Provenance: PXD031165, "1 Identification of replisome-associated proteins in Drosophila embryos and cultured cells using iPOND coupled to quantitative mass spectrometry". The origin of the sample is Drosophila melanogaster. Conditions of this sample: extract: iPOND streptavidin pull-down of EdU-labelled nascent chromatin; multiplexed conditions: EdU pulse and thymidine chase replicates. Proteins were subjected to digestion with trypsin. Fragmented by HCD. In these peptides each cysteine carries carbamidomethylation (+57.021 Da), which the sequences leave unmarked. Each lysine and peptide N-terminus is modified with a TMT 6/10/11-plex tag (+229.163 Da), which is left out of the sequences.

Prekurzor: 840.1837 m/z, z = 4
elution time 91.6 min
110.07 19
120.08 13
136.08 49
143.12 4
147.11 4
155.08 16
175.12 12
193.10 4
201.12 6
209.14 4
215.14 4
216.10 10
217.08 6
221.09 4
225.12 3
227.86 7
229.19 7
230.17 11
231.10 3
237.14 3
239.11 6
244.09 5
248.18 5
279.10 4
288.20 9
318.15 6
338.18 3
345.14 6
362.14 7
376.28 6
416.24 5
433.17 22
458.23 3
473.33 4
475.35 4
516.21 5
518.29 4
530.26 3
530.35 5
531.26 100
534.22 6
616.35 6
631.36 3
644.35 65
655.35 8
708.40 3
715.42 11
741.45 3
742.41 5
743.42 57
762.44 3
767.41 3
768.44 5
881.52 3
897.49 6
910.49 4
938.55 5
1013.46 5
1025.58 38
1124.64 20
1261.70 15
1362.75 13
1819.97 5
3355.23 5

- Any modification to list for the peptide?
  No modification to report.

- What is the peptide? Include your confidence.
  ADDIVPGYDTYVTNELTHVSGLLHTELR (confidence 99%)

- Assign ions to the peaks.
  110.07  imm H
136.08  imm Y
155.08  internal PG
175.12  y1
193.10  internal GY-CO
201.12  internal VT
209.14  internal HV-CO
215.14  internal LT
216.10  internal TN
217.08  internal DT
221.09  internal GY
230.17  intact tag
231.10  internal TE
237.14  internal HV
239.11  internal TH
244.09  internal NE
279.10  internal YD
288.20  y2
318.15  internal PGY
338.18  internal THV
345.14  internal TNE
416.24  b2
433.17  internal PGYD
458.23  internal TNEL
518.29  y4
531.26  b3
534.22  internal PGYDT
616.35  a4
631.36  y11++
644.35  b4
655.35  y5
715.42  a5
743.42  b5
768.44  y6
881.52  y7
897.49  b7
910.49  y16++
938.55  y8
1025.58  y9
1124.64  y10
1261.70  y11
1362.75  y12
1819.97  y16

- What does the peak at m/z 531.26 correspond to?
  m/z 531.26, ion b3, the first 3 residues (ADD), charge 1+.